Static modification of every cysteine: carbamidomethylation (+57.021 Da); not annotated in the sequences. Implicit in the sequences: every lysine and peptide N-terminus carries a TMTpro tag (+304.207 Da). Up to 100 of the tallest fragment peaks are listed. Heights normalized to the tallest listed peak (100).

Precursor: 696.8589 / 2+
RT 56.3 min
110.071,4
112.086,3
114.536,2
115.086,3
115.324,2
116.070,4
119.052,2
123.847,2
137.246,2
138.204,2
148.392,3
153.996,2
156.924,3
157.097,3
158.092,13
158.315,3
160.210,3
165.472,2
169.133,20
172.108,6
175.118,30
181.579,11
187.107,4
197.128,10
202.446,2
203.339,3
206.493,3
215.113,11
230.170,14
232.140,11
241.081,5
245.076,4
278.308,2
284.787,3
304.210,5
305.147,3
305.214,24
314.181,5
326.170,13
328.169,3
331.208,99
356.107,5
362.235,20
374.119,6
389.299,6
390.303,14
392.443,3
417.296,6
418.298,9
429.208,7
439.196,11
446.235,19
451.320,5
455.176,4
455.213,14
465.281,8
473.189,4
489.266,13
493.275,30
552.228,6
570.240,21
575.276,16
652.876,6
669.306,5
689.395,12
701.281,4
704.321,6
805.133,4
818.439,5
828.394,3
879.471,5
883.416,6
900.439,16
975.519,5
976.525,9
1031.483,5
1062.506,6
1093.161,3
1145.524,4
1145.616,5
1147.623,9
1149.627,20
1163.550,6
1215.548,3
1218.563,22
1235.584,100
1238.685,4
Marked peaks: 175.118 y1, 232.140 y2, 331.208 y3, 446.235 y4, 575.276 y5, 704.321 y6, 900.439 y8, 1031.483 y9, 362.235 b1, 493.275 b2, 689.395 b4, 818.439 b5, 1062.506 b7, 158.092 y1-NH3, 215.113 y2-NH3, 314.181 y3-NH3, 429.208 y4-NH3, 883.416 y8-NH3, 465.281 a2, 326.170 internal-PVE, 328.169 internal-MPV, 356.107 internal-EED-H2O, 374.119 internal-EED, 455.213 internal-PVEE, 473.189 internal-VEED, 570.240 internal-PVEED, 669.306 internal-PVEEDV, 112.086 immonium R-NH3, 305.214 intact tag
Call: GMPVEEDVGR (99%)
Formula: C52[13C]7H98N14[15N]2O20S
Calculated mass: 1391.7040 Da
Explained intensity: 50%
From protein: Sodium-coupled neutral amino acid transporter 7 (Slc38a7, Q8BWH0)
Location: 357-366
Observed mass: 1391.703 Da
Order not fixed by the main ion series: P3-V4

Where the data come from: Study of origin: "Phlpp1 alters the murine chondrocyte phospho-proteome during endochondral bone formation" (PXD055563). This sample is of Mus musculus origin. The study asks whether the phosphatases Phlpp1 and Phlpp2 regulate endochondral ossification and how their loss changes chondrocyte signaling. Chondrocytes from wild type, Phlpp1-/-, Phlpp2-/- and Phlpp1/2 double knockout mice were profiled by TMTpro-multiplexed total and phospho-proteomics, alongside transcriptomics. Sample conditions: material: chondrocytes; extract: total protein (unenriched); fraction: 01. Proteins were proteolysed with trypsin. The experiment used Orbitrap Fusion Lumos as its mass spectrometer.